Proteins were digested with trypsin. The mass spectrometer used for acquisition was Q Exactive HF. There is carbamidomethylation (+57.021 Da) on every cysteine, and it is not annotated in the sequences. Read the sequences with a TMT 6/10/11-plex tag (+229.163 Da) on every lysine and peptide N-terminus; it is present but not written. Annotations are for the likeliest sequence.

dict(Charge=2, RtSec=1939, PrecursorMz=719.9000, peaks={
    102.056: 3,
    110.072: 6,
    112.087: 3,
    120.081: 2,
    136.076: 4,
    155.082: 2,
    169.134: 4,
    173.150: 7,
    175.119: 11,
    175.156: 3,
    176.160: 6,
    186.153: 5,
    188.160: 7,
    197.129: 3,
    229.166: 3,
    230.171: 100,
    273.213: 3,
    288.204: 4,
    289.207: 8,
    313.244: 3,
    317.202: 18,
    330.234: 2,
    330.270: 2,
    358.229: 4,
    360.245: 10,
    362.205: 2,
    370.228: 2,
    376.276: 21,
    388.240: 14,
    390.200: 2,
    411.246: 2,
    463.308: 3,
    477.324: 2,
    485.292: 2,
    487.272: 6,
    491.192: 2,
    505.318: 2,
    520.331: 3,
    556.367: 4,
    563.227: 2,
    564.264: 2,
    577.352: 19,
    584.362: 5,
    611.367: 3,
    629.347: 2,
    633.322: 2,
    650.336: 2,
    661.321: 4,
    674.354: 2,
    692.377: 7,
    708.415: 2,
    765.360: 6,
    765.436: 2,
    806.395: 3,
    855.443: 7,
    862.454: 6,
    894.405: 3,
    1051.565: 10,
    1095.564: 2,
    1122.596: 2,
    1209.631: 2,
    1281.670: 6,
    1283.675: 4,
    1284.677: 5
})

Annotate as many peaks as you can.
136.08 is immonium Y; 230.17 is cleaved tag; 289.21 is a1; 317.20 is b1; 360.25 is a2; 370.23 is b2-18; 376.28 is y1; 388.24 is b2; 463.31 is y2; 485.29 is b3; 520.33 is y3; 556.37 is a4; 577.35 is y4; 584.36 is b4; 692.38 is y5; 855.44 is y6; 862.45 is b6; 1051.57 is y8; 1122.60 is y9

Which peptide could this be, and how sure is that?
SAPVYDGGSK
Probability: 99%